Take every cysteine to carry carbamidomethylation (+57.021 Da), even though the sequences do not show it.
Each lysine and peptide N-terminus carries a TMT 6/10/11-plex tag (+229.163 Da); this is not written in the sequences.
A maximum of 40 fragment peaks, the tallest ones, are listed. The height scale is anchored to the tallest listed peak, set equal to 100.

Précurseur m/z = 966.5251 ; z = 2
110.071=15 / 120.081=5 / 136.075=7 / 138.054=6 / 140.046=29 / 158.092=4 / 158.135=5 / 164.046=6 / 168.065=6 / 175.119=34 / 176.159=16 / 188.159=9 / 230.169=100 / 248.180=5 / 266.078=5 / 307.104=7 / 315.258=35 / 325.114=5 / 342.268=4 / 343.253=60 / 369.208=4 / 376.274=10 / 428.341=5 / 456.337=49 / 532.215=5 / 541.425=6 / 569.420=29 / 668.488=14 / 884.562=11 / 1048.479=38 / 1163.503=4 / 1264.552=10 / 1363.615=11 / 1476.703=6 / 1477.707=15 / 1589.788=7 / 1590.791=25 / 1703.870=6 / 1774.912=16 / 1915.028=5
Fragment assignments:
mz,ion
175.119,y_1 +R
1048.479,y_9
1163.503,y_10 +D
1264.552,y_11 +T
1363.615,y_12 +V
1476.703,y_13 +I
1589.788,y_14 +L
343.253,b_1 +I
456.337,b_2 +L
569.420,b_3 +I
668.488,b_4 +V
884.562,b_6 +TD
158.092,y_1-17
532.215,y_4-17
315.258,a_1
428.341,a_2
541.425,a_3
230.169,intact tag
Peptide matches:
1. ILIVTDGQSNINMER | 0.99
Theoretical neutral mass: 1931.0349 Da
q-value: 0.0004
From protein: VWFA domain-containing protein (NEMVEDRAFT_v1g197755, A7RIU2)
Taxon: Nematostella vectensis
Residues whose order the peaks leave open: G7-E14

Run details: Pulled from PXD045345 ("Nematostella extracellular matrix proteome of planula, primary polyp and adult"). Source species: Nematostella vectensis. Recorded for this sample: material: decellularized mesoglea (extracellular matrix). The sample was digested using trypsin. Data were collected on Q Exactive.